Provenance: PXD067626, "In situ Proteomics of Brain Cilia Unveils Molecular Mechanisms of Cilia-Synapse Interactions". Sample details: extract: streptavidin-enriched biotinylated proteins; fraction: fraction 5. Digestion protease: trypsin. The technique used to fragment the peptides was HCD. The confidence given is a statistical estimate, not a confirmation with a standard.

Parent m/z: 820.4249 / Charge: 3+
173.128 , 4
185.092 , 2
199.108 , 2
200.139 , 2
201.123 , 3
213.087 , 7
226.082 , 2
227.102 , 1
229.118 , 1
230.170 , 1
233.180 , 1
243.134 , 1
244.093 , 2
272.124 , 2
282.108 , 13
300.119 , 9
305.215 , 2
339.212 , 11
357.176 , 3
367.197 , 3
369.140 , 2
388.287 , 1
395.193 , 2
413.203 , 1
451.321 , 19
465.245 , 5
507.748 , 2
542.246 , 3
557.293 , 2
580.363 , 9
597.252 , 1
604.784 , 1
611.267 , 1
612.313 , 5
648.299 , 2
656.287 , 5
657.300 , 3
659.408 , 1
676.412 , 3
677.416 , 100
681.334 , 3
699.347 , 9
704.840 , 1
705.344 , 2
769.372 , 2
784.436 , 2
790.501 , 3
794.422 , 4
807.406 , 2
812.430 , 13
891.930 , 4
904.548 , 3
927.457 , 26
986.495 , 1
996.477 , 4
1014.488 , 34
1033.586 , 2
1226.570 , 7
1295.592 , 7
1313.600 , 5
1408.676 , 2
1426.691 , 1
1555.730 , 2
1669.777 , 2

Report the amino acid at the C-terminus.
Lysine, symbol K.

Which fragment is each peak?
int. SI-28	173.128
int. SP	185.092
int. PE-28	199.108
int. SI	201.123
int. PD	213.087
int. EN-18	226.082
int. PE	227.102
int. ID	229.118
int. LE	243.134
int. EN	244.093
int. DSP-18	282.108
int. DSP	300.119
intact tag	305.215
y3^2	339.212
int. LEN	357.176
int. IDSP	413.203
y1	451.321
b1	465.245
int. PDSLE	542.246
y2	580.363
b2	612.313
int. PDSLEN	656.287
y3-18	659.408
y3	677.416
b3-18	681.334
b3	699.347
a4	784.436
y4	790.501
b4-18	794.422
b4	812.430
y5	904.548
b5	927.457
a6	986.495
b6-18	996.477
b6	1014.488
y6	1033.586
b8	1226.570
b9-18	1295.592
b9	1313.600
b10-18	1408.676
b10	1426.691
b11	1555.730
b12	1669.777

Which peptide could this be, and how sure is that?
* [TMTpro]-C[Carbamidomethyl]FSIDSPDSLENIPEK[TMTpro] [near certain]